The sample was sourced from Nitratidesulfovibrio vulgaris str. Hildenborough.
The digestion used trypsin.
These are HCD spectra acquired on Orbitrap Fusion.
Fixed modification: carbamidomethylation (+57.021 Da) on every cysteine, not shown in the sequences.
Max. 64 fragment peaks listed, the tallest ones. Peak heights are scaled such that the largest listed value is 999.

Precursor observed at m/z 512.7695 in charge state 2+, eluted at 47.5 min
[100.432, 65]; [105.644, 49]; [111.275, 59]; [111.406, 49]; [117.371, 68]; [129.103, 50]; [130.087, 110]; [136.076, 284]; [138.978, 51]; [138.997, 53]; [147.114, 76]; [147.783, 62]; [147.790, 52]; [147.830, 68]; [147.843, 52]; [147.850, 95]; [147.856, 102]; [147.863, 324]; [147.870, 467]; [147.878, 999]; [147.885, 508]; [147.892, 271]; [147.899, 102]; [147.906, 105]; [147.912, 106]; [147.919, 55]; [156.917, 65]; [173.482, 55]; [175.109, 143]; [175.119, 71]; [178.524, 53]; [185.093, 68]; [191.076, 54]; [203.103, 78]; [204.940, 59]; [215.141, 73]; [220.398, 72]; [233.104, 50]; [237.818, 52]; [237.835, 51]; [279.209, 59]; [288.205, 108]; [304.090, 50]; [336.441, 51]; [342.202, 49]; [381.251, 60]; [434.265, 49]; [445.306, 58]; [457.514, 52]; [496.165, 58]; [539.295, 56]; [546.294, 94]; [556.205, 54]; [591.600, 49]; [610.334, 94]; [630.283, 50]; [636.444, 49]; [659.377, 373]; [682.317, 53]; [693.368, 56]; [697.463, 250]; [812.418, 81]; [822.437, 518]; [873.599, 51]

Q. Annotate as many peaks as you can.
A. y1 +R 175.119, y2 +L 288.205, y4 +EE 546.294, y5 +L 659.377, y6 +Y 822.437, b2 +TT 203.103, b2-H2O 185.093, a2 175.109, immonium Y 136.076

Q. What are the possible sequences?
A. TTYLEELR
Match confidence: 98%